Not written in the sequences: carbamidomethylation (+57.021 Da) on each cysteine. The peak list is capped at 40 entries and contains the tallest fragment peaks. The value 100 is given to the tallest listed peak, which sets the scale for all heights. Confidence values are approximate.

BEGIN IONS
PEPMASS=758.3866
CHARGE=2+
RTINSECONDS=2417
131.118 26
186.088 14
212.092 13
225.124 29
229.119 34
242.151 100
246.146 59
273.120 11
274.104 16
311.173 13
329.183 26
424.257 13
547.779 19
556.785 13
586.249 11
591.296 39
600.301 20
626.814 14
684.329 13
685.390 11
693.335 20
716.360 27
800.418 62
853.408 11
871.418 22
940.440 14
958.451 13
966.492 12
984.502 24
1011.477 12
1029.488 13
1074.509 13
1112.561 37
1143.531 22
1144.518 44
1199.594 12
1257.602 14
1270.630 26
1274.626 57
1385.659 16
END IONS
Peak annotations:
ion	m/z
y2+ +NL	246.146
y7+	716.360
y10+ +KDD	1074.509
y12+ +SL	1274.626
b2+ +IQ	242.151
b3+ +S	329.183
b6+ +LKD	685.390
b7+ +D	800.418
b9+ +PS	984.502
b10+ +Q	1112.561
b10++	556.785
b11+ +S	1199.594
b11++	600.301
b12+ +A	1270.630
y2-NH3+	229.119
y12-NH3+	1257.602
y13-NH3+	1385.659
y13-NH3++	693.335
b2-NH3+	225.124
b3-H2O+	311.173
b4-H2O+	424.257
b9-H2O+	966.492
b10-H2O++	547.779
b11-H2O++	591.296
b12-H2O++	626.814
b13-NH3++	684.329
internal AN	186.088
internal SAN	273.120
Assignment: IQSLKDDPSQSANL (0.99)
Modifications: none; Monoisotopic mass: 1514.7577 Da; Bond coverage: 9 of 13; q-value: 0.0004; Species: Staphylococcus aureus

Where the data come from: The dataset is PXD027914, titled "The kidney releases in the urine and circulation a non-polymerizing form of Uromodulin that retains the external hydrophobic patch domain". organism=Homo sapiens. Conditions of this sample: method: Orbitrap Fusion Lumos, chymotrypsin digest, EThcD. Proteins were subjected to digestion with chymotrypsin. Fragmentation mode: HCD.